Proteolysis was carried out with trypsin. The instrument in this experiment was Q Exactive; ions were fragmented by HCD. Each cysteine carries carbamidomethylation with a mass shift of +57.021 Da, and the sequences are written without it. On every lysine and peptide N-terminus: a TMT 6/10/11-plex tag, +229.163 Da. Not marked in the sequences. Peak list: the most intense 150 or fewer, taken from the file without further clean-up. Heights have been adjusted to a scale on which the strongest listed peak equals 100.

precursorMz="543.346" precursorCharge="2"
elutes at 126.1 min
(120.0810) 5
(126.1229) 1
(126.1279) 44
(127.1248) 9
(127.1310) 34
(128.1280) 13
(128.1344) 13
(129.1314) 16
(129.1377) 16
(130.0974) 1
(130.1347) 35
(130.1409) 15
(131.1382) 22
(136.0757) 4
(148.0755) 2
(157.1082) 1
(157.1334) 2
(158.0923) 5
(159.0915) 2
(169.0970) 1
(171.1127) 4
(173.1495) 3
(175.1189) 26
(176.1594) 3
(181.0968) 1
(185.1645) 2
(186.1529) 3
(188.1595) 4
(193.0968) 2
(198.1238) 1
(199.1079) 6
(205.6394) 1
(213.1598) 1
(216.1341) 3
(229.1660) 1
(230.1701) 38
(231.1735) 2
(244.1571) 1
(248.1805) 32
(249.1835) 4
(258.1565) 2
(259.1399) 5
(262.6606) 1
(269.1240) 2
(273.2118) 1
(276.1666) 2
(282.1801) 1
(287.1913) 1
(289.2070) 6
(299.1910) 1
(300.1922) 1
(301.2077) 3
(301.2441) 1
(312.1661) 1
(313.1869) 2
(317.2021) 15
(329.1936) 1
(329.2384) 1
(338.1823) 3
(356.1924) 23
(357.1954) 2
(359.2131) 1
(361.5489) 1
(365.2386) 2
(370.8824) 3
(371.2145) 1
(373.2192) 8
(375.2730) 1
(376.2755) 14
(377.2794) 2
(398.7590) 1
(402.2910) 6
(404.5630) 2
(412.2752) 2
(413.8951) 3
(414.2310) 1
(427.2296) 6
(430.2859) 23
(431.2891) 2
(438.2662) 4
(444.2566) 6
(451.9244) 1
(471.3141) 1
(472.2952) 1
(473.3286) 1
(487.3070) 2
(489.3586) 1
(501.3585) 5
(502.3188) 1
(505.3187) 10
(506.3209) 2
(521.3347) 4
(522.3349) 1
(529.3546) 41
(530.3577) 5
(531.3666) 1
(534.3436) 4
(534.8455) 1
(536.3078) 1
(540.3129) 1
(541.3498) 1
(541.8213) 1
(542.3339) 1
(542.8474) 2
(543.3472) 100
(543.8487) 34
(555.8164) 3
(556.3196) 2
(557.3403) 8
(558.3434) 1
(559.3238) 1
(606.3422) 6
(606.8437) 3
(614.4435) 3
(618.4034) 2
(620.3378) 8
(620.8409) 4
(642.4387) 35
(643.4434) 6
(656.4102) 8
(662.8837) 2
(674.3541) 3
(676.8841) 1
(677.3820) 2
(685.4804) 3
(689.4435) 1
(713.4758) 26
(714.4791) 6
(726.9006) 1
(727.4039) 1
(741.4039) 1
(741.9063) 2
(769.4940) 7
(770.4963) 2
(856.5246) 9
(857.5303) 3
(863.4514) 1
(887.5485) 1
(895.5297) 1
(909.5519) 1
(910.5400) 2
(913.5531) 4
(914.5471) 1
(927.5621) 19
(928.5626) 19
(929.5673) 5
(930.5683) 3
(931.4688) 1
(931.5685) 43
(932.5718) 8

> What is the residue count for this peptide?
A total of 8 residues.

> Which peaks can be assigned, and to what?
ion	m/z
y1	175.1189
y2	276.1666
y3	373.2192
y4	444.2566
y5	557.3403
y6	656.4102
y7	769.4940
b1	317.2021
b2	430.2859
b3	529.3546
b4	642.4387
b5	713.4758
y1-H2O	157.1082
y1-NH3	158.0923
y2-H2O	258.1565
y2-NH3	259.1399
y3-NH3	356.1924
y4-NH3	427.2296
y5-NH3	540.3129
b2-H2O	412.2752
a1	289.2070
a2	402.2910
a3	501.3585
a4	614.4435
a5	685.4804
parent-H2O^2	534.3436
parent^2	543.3472
int AP	169.0970
int PT-CO	171.1127
int PT-H2O	181.0968
int LV-CO	185.1645
int PT	199.1079
int LV	213.1598
int LAP	282.1801
whole tag	230.1701
tag reporter	126.1229
tag reporter	126.1279
tag reporter	127.1248
tag reporter	127.1310
tag reporter	128.1280
tag reporter	128.1344
tag reporter	129.1314
tag reporter	129.1377
tag reporter	130.1347
tag reporter	130.1409
tag reporter	131.1382
whole tag 13C	231.1735
y3-NH3 13C	357.1954
b2 13C	431.2891
b3 13C	530.3577
parent-H2O^2 13C	534.8455
parent^2 13C	543.8487
y5 13C	558.3434
b4 13C	643.4434
b5 13C	714.4791
y7 13C	770.4963

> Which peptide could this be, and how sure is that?
1. SLVLAPTR (99%)

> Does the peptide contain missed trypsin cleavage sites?
No, none.

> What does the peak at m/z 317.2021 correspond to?
The annotation at m/z 317.2021 is b1, which stands for the first residue (S), charge 1+.